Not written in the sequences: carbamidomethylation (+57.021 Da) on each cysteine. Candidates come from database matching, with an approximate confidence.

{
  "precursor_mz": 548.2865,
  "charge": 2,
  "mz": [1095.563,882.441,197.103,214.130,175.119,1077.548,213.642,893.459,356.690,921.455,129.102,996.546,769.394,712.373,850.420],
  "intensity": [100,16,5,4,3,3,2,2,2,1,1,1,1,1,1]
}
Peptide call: GRP[Oxidation]GPSGPAGAR
Chance of being right: 40%
Competing matches: none in contention
Precursor neutral mass: 1094.558 Da
Peaks accounted for: y1 175.119; y8 712.373; y8++ 356.690; y9 769.394; y10 882.441; b2 214.130; b10 850.420; b11 921.455; b2-NH3 197.103; a11 893.459; precursor 1095.563

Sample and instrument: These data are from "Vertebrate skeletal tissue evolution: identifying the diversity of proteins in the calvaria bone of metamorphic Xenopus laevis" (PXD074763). Material from Xenopus laevis was analysed. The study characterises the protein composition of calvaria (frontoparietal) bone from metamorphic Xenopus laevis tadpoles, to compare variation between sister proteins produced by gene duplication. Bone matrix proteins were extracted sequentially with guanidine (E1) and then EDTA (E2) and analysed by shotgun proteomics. Experimental condition: material: calvaria bone (frontoparietal); time: stage NF60 (metamorphic tadpole). Peptides were produced with trypsin as the protease. Run on Q Exactive HF-X. Peaks come from MaxQuant's processed lists, in which most multiply charged fragments are given as 1+.